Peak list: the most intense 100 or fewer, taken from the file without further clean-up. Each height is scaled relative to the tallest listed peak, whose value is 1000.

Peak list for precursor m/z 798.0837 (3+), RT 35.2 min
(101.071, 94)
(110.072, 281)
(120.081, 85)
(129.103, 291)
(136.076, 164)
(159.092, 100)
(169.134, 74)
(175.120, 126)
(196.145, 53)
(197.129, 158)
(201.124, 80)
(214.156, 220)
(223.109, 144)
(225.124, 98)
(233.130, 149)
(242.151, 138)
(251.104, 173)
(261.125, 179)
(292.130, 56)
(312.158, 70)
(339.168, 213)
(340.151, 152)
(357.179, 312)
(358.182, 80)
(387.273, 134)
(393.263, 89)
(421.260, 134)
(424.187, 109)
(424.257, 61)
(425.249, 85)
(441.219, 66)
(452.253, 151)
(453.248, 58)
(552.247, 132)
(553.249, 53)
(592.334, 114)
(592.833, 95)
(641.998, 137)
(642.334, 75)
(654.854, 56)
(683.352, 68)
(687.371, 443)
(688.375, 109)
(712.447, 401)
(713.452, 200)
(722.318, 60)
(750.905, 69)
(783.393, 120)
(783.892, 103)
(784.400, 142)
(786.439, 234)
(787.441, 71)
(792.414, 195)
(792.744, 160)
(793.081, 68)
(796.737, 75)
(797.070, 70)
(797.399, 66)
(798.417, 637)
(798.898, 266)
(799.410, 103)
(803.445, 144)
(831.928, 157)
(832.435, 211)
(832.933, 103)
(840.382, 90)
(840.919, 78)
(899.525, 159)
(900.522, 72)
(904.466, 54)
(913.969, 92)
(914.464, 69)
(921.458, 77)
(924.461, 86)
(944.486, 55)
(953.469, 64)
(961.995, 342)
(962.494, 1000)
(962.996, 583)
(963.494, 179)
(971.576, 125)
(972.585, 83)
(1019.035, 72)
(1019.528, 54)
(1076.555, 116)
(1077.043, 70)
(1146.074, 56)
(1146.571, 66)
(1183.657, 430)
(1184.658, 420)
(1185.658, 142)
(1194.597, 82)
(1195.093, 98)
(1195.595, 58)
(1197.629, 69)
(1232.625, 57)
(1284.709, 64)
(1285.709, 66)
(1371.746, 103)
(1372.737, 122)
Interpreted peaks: y1 at 175.12, y3 at 387.27, y6 at 712.45, y8 at 971.58, y10 at 1183.66, y10(2+) at 592.33, y11 at 1284.71, y12 at 1371.75, y14(2+) at 831.93, y16(2+) at 962.00, b2 at 242.15, b3 at 357.18, y15-18(2+) at 904.47, y16-17(2+) at 953.47, b2-17 at 225.12, b3-18 at 339.17, b3-17 at 340.15, b4-18 at 452.25, a1 at 101.07, a2 at 214.16, precursor-17(3+) at 792.41, internal PYY at 424.19, internal PYYQ at 552.25, immonium Y at 136.08, b3 iso1 at 358.18, internal PYYQ iso1 at 553.25, y10(2+) iso1 at 592.83, y6 iso1 at 713.45, precursor-17(3+) iso1 at 792.74, precursor-17(3+) iso2 at 793.08, y14(2+) iso1 at 832.44, y14(2+) iso2 at 832.93, y8 iso1 at 972.59, y10 iso1 at 1184.66, y10 iso2 at 1185.66, y11 iso1 at 1285.71
Candidate: QLDIPYYQSTPDMKPLDIVR - secure, 99%
Modifications: none | Chemical formula: C108H170N26O33S | Calculated mass: 2391.2144 Da | Cleavages seen: 11 of 19 | Protein's organism: Nitratidesulfovibrio vulgaris | Residues the ladder does not order: Q1-L2, P5-Y6, Y7-Q8, P11-D12, M13-K14, P15-D17, I18-V19
Looks chimeric with: AVLHPVDAPPAEWKNPLDAFTHTLEHER [z=4] - b4 at 421.26, y3 at 441.22, y5 at 683.35, y6 at 784.40, b8 at 803.45, y7 at 921.46, b12 at 1197.63

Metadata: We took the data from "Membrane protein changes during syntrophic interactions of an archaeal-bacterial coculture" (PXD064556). The study's record names Nitratidesulfovibrio vulgaris str. Hildenborough and Methanococcus maripaludis S2. Conditions of this sample: material: whole cells; medium: CCMA medium, anaerobic, 37 °C; time: stationary phase. The proteins underwent trypsin digestion. Acquisition: HCD on Orbitrap Exploris 480.